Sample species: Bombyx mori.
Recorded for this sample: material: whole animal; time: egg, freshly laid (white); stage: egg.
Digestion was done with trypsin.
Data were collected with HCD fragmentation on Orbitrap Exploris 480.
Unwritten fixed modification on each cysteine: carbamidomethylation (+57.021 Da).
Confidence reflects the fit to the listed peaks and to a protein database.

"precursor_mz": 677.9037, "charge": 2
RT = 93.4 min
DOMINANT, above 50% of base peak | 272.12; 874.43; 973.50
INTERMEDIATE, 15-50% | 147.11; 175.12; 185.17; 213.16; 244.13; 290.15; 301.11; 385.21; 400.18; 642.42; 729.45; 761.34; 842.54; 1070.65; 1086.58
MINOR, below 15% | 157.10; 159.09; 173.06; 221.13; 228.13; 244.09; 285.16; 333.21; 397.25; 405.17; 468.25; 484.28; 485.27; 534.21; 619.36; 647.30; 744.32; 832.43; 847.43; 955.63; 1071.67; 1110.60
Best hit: VGQDIISPLVSVK
Probability correct: 99%
Competing matches: n/a
Modifications: none; Error: +4.5 ppm; Share of listed intensity explained: 26%; Protein match: Protein sly1 homolog (A0A8R2AJ49); Residues: 40-52; Species: Bombyx mori; Order not shown by the fragments: V1-G2, P8-V10, S11-V12
Identified fragments: {"y1": 147.11, "y3": 333.21, "y6": 642.42, "y7": 729.45, "y8": 842.54, "y9": 955.63, "y10": 1070.65, "b2": 157.10, "b3": 285.16, "b4": 400.18, "y12-H2O 2+": 619.36, "internal-GQD": 301.11, "internal-SPLV": 397.25}